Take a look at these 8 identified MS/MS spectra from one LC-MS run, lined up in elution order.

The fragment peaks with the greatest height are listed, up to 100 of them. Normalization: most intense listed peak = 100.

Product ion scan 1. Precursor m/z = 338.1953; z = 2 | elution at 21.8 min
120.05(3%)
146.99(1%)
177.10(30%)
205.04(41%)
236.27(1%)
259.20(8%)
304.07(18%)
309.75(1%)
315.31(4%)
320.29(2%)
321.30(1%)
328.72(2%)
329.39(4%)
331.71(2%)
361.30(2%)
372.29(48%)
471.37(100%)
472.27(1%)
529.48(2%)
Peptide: GFVGPAK [near certain]
Elemental formula: C32H50N8O8; Share of listed intensity explained: 92%; Cleavages seen: 3 of 6; Order not shown by the fragments: G1-F2, P5-K7
Labelled peaks: 471.37 (y5) | 372.29 (y4) | 205.04 (b2) | 177.10 (a2) | 304.07 (b3) | 329.39 (precursor-H2O++) | 315.31 (y3) | 120.05 (imm F) | 472.27 (y5 13C)

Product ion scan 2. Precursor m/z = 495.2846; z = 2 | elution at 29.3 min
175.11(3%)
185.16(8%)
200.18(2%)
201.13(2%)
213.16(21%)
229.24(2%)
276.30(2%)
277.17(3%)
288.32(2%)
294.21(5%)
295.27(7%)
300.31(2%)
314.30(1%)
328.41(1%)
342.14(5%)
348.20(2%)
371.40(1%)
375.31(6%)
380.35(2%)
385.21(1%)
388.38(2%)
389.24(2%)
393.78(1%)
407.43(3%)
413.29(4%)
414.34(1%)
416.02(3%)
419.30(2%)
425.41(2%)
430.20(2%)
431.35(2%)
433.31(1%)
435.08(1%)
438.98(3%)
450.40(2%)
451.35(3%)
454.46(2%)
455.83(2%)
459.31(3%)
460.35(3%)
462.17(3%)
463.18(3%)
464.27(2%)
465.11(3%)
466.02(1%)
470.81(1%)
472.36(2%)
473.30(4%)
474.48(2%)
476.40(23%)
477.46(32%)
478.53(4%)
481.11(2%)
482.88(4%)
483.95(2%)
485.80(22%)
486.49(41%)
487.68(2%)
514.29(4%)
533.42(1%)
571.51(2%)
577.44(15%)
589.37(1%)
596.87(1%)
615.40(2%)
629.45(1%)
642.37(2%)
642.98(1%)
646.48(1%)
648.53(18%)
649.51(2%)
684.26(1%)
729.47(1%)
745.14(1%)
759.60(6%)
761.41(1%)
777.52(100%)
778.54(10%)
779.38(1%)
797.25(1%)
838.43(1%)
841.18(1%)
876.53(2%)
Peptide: IVEATTSLR [near certain]
Elemental formula: C42H76N12O15; Share of listed intensity explained: 62%; Cleavages seen: 8 of 8; Order not shown by the fragments: none
Labelled peaks: 777.52 (y7) | 486.49 (precursor-H2O++) | 476.40 (y4) | 213.16 (b2) | 648.53 (y6) | 577.44 (y5) | 778.54 (y7 13C) | 185.16 (a2) | 375.31 (y3) | 759.60 (y7-H2O) | 342.14 (b3) | 514.29 (b5) | 413.29 (b4) | 175.11 (y1) | 459.31 (y4-NH3) | 438.98 (y8++) | 615.40 (b6) | 876.53 (y8) | 288.32 (y2) | 649.51 (y6 13C) | 414.34 (b4 13C)

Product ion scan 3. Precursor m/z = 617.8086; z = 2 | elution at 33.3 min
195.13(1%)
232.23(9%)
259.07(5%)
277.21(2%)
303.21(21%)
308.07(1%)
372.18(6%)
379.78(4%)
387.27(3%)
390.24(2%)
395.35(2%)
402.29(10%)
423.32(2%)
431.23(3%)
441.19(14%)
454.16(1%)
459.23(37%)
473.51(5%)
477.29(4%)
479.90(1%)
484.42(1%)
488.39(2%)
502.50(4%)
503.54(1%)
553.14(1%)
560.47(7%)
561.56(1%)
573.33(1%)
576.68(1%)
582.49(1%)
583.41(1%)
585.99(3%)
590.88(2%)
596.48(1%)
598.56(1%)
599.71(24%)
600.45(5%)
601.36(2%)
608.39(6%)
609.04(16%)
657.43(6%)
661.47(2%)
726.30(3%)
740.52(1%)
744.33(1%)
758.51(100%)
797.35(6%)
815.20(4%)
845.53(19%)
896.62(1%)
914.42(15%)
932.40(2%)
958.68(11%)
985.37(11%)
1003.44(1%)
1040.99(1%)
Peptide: EM(ox)LSPTSAVAGR [near certain]
Elemental formula: C50H87N15O19S; Share of listed intensity explained: 70%; Cleavages seen: 8 of 11; Order not shown by the fragments: E1-M2, P5-T6, G11-R12
Labelled peaks: 758.51 (y8) | 459.23 (b4-H2O) | 303.21 (y3) | 845.53 (y9) | 609.04 (precursor-H2O++) | 914.42 (b9-H2O) | 958.68 (y10) | 402.29 (y4) | 232.23 (y2) | 560.47 (y6) | 372.18 (b3-H2O) | 657.43 (b6-H2O) | 473.51 (y5) | 259.07 (b2-H2O) | 477.29 (b4) | 379.78 (y8++) | 423.32 (y9++) | 390.24 (b3) | 277.21 (b2) | 561.56 (y6 13C)

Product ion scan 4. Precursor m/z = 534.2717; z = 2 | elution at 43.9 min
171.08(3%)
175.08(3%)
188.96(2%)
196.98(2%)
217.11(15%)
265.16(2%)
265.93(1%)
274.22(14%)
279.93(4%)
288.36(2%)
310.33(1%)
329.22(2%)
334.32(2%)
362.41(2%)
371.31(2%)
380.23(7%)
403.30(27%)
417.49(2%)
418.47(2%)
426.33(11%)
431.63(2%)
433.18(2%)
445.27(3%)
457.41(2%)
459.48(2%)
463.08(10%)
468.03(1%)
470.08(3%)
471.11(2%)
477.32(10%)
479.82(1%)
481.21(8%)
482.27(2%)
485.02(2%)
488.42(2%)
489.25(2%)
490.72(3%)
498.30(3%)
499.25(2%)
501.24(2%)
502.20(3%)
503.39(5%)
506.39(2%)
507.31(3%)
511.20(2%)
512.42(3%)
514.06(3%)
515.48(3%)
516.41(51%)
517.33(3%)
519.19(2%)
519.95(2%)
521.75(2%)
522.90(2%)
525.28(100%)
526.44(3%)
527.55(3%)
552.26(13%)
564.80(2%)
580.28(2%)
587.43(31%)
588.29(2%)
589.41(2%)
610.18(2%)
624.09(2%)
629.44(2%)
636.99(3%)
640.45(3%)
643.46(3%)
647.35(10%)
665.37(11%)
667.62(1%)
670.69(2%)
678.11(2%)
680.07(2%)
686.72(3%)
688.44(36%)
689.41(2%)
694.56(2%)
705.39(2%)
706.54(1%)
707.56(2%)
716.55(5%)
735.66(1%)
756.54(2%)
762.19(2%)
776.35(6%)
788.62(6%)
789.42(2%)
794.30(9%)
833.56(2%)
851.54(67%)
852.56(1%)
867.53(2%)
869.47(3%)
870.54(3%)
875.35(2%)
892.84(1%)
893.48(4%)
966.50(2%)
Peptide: TDYTALEVR [near certain]
Elemental formula: C46H74N12O17; Share of listed intensity explained: 70%; Cleavages seen: 7 of 8; Order not shown by the fragments: T1-D2
Labelled peaks: 525.28 (precursor-H2O++) | 851.54 (y7) | 516.41 (y4) | 688.44 (y6) | 587.43 (y5) | 403.30 (y3) | 217.11 (b2) | 274.22 (y2) | 552.26 (b5) | 426.33 (y7++) | 665.37 (b6) | 647.35 (b6-H2O) | 794.30 (b7) | 481.21 (b4) | 380.23 (b3) | 776.35 (b7-H2O) | 893.48 (b8) | 517.33 (y4 13C) | 175.08 (y1) | 498.30 (y4-H2O) | 588.29 (y5 13C) | 689.41 (y6 13C) | 482.27 (b4 13C) | 852.56 (y7 13C)

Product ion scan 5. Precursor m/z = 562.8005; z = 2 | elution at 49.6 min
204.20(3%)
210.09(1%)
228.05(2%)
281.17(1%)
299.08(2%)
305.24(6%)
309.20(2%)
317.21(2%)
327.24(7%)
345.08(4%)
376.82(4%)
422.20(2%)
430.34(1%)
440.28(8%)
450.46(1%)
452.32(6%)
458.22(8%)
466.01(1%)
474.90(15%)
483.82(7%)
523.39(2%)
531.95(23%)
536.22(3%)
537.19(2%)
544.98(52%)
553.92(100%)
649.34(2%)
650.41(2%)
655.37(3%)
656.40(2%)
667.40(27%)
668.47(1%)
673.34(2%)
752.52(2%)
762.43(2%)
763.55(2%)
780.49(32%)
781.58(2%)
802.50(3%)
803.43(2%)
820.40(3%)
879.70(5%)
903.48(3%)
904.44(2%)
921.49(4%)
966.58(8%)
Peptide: GTSVLNTFTGK [near certain]
Elemental formula: C49H81N13O17; Share of listed intensity explained: 68%; Cleavages seen: 6 of 10; Order not shown by the fragments: G1-T2, S3-V4, N6-T7, G10-K11
Labelled peaks: 553.92 (precursor-H2O++) | 780.49 (y7) | 667.40 (y6) | 474.90 (y9-H2O++) | 440.28 (b5-H2O or y8++) | 966.58 (y9) | 458.22 (b5) | 327.24 (b4-H2O) | 483.82 (y9++) | 305.24 (y3) | 452.32 (y4) | 921.49 (b9) | 345.08 (b4) | 655.37 (b7-H2O) | 204.20 (y2) | 903.48 (b9-H2O) | 802.50 (b8-H2O) | 820.40 (b8) | 536.22 (y5-NH3) | 781.58 (y7 13C) | 668.47 (y6 13C)

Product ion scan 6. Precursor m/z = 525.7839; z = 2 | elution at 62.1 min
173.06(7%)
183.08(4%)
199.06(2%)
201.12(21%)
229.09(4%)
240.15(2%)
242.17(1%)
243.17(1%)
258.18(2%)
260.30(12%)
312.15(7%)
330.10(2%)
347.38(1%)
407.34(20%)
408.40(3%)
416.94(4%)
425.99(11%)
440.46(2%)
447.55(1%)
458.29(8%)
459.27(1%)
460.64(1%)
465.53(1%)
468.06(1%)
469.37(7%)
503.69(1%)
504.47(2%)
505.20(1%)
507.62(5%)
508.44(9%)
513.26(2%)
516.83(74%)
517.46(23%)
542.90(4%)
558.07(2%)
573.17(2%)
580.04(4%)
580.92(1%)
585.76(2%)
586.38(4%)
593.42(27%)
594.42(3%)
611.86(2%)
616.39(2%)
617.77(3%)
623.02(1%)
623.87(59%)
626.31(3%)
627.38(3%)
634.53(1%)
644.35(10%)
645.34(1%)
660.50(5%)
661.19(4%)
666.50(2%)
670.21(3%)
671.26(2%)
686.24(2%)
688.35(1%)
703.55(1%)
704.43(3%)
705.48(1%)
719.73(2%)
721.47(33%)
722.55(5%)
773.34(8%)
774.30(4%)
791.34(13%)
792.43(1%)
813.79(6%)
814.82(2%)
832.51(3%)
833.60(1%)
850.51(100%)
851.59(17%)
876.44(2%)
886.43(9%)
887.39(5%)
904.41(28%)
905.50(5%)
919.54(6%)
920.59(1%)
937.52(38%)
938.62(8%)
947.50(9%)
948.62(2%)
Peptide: LSEQWFLK [near certain]
Elemental formula: C51H75N11O13; Share of listed intensity explained: 70%; Cleavages seen: 7 of 7; Order not shown by the fragments: none
Labelled peaks: 850.51 (y6) | 516.83 (precursor-H2O++) | 937.52 (y7) | 721.47 (y5) | 904.41 (b7) | 593.42 (y4) | 201.12 (b2) | 407.34 (y3) | 851.59 (y6 13C) | 791.34 (b6) | 260.30 (y2) | 425.99 (y6++) | 644.35 (b5) | 886.43 (b7-H2O) | 458.29 (b4) | 938.62 (y7 13C) | 773.34 (b6-H2O) | 469.37 (y7++) | 312.15 (b3-H2O) | 919.54 (y7-H2O) | 905.50 (b7 13C) | 722.55 (y5 13C) | 183.08 (b2-H2O) | 627.38 (b5-NH3) | 626.31 (b5-H2O) | 594.42 (y4 13C) | 832.51 (y6-H2O) | 408.40 (y3 13C) | 704.43 (y5-NH3) | 330.10 (b3) | 833.60 (y6-H2O 13C) | 459.27 (b4 13C) | 792.43 (b6 13C) | 645.34 (b5 13C) | 705.48 (y5-NH3 13C)

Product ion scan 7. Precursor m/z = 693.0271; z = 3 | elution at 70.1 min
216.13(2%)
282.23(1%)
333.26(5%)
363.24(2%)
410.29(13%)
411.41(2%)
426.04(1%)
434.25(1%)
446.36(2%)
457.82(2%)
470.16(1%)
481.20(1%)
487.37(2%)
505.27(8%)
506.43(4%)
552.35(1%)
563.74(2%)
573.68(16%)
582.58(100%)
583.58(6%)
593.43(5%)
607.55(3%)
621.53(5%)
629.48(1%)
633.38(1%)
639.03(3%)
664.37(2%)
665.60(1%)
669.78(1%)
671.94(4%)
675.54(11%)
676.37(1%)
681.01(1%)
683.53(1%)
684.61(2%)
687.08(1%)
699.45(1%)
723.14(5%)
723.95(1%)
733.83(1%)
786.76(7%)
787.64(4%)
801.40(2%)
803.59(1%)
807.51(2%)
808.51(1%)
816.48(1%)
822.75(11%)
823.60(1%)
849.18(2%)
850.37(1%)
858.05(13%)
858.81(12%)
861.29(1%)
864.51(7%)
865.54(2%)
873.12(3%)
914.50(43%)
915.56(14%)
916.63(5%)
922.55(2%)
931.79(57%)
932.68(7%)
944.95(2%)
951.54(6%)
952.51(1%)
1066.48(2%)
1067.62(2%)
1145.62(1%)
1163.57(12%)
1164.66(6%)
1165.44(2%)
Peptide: SQM(ox)AAKPALPDSGDVFISVK [near certain]
Elemental formula: C91H149N23O30S; Share of listed intensity explained: 74%; Cleavages seen: 12 of 19; Order not shown by the fragments: S1-Q2, P7-A8, G13-V15, F16-I17, S18-K20
Labelled peaks: 582.58 (y11++) | 931.79 (y18++) | 914.50 (b9) | 573.68 (y11-H2O++ or y11-NH3++) | 915.56 (b9 13C) | 858.05 (y17++) | 1163.57 (y11) | 822.75 (y16++) | 675.54 (y6-NH3) | 505.27 (b5) | 864.51 (y8) | 1164.66 (y11 13C) | 951.54 (y9) | 723.14 (y14++) | 333.26 (y3) | 593.43 (y5) | 639.03 (y12++) | 607.55 (b12++) | 873.12 (b17++) | 865.54 (y8 13C) | 216.13 (b2) | 563.74 (b11++) | 1066.48 (y10) | 922.55 (y18-H2O++) | 1067.62 (y10 13C) | 952.51 (y9 13C) | 676.37 (y6-NH3 13C)

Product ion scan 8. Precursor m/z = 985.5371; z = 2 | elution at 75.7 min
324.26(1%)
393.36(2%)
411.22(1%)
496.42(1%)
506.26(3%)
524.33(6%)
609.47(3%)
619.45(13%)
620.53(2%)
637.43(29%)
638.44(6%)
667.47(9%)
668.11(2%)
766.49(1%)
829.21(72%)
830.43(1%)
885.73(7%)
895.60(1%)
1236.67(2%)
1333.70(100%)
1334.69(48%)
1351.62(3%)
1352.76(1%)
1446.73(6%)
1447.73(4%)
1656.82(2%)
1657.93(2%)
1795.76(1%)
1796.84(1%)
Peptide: SLLPILPPEDEFPYAIR [near certain]
Elemental formula: C94H144N20O26; Share of listed intensity explained: 96%; Cleavages seen: 8 of 16; Order not shown by the fragments: S1-L2, P7-D10, P13-R17
Labelled peaks: 1333.70 (y11) | 829.21 (y14++) | 1334.69 (y11 13C) | 637.43 (b6) | 619.45 (y5 or b6-H2O) | 667.47 (y11++) | 885.73 (y15++) | 524.33 (b5) | 1446.73 (y12) | 638.44 (b6 13C) | 1447.73 (y12 13C) | 506.26 (b5-H2O) | 609.47 (a6) | 1351.62 (b12) | 1656.82 (y14) | 1657.93 (y14 13C) | 895.60 (y7) | 766.49 (y6) | 411.22 (b4) | 1352.76 (b12 13C)

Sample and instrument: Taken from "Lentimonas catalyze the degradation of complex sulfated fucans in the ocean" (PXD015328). The study examines how the marine verrucomicrobium Lentimonas sp. CC4 degrades complex sulfated fucans from brown algae using a large plasmid carrying many glycoside hydrolases and sulfatases. Proteomes were compared across cultures grown in minimal medium on different carbon sources (iota-carrageenan, galactose, fucose, and sulfated fucans from two algae), in triplicate. Protein digestion was performed with trypsin. The instrument in this experiment was LTQ Orbitrap; ions were fragmented by CID. Fragments were measured at unit resolution, so match them within 0.5 m/z.